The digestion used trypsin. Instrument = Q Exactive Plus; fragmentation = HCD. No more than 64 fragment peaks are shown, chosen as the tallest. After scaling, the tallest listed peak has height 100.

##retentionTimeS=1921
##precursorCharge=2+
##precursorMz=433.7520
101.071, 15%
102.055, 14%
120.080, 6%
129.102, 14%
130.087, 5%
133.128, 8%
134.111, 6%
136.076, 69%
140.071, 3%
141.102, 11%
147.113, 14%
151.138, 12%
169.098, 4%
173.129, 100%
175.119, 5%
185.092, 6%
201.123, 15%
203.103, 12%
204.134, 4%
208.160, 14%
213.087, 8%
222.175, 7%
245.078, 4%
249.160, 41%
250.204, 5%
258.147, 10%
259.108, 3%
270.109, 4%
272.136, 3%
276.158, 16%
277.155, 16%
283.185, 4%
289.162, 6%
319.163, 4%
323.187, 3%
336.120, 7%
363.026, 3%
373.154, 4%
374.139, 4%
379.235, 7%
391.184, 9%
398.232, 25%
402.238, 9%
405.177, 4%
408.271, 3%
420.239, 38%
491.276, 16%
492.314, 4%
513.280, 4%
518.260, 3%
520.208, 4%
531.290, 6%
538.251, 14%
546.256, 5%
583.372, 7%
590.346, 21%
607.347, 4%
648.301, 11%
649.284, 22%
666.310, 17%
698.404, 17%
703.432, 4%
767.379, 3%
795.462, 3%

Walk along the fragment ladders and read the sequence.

Precursor m/z 433.7520 at 2+ works out to 865.489 Da neutral mass.

Beginning at water plus a proton (19.018), read the y ions from the C-terminus:
y1 151.138: +132.120 = K(+4.03)
y2 208.160: +57.022 = G
y3 323.187: +115.027 = D
y4 420.239: +97.052 = P
y5 491.276: +71.037 = A
y6 590.346: +99.070 = V
y7 703.432: +113.086 = L/I
How far from the last y ion to MH+? 163.06 = Y

The matched sequence, YLVAPDGK(+4.03), has a theoretical mass of 865.485 Da. The steps do not tell L from I, so the letters chosen there are not shown by the ladders.

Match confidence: 99%
Peak annotations:
151.138 y1
208.160 y2
323.187 y3
420.239 y4
491.276 y5
590.346 y6
703.432 y7
277.155 b2
133.128 y1-H2O
134.111 y1-NH3
249.160 a2
270.109 int. PDG
136.076 imm Y